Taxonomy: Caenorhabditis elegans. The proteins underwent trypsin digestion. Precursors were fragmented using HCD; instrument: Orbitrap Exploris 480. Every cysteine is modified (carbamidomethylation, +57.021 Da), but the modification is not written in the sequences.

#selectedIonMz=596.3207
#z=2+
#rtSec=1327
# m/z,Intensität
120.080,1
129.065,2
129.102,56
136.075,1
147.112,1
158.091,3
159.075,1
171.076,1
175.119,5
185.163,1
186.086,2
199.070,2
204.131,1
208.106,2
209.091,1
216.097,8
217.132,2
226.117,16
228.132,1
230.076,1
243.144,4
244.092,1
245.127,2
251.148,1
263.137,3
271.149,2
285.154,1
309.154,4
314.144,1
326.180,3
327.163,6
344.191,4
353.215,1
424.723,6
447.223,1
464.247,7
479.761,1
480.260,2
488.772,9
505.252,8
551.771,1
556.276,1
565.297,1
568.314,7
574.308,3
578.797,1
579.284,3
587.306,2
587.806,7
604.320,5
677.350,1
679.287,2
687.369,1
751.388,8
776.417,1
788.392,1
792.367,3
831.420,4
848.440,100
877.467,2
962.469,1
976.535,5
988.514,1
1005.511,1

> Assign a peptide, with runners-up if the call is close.
TNKPFVGCIR
Assignment confidence: 99%
Not ruled out: none found

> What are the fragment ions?
y_7 848.44; y_8++ 488.77; y_4 505.25; b_2 216.10; y_6 751.39; prec-NH3++ 587.81; b_3-NH3 327.16; y_7++ 424.72; y_8 976.54; y_5 604.32; y_1 175.12; internal NK 243.14; b_3 344.19; y_7-NH3 831.42; y_1-NH3 158.09; b_3-H2O 326.18; prec-H2O++ 587.31; b_2-NH3 199.07; y_8-NH3++ 480.26; internal PF-CO 217.13; internal PF 245.13; F immonium 120.08

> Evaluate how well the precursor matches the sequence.
The m/z should be 596.3188 in theory, so the error is +3.2 ppm.